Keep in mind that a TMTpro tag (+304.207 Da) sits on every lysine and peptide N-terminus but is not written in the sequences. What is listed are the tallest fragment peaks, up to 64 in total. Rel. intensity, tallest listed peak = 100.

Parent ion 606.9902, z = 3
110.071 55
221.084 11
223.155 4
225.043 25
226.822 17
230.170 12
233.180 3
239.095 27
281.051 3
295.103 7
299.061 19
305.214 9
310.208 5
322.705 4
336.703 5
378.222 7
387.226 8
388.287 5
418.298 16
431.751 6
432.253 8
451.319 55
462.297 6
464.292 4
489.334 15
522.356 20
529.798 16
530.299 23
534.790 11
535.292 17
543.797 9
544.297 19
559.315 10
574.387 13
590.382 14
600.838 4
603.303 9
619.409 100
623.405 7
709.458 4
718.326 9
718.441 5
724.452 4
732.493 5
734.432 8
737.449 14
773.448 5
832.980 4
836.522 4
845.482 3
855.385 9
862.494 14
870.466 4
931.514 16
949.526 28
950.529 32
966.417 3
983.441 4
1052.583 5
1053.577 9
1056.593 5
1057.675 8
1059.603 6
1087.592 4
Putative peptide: LVGYVQHDQYHR
Probability correct: 0.99
Close rivals: none
PTMs: only the fixed ones
Calculated monoisotopic mass: 1817.9498 Da
Cleavages seen: 7 of 11
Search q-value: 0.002
Protein: Protein-P-II uridylyltransferase (glnD, Q6MLQ2)
Residues: 379-390
Species: Bdellovibrio bacteriovorus
Residues whose order the peaks leave open: V2-G3, Q9-R12
Fragment matches:
110.071: immonium H
418.298: b1
737.449: b4
574.387: b3
305.214: intact tag
718.326: y5
855.385: y6
603.303: y4
836.522: b5
983.441: y7
709.458: a4
966.417: y7-NH3

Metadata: The analysed material came from Bdellovibrio bacteriovorus HD100. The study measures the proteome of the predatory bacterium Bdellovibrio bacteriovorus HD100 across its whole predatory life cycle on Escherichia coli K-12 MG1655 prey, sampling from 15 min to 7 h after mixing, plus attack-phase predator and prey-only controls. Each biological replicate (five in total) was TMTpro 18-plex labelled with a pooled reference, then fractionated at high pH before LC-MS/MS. The sample: strain: HD100 and K-12 MG1655; material: cell pellet; genotype: wild type; medium: Ca/HEPES buffer. The proteins were cleaved with trypsin. Source instrument: Orbitrap Fusion Lumos.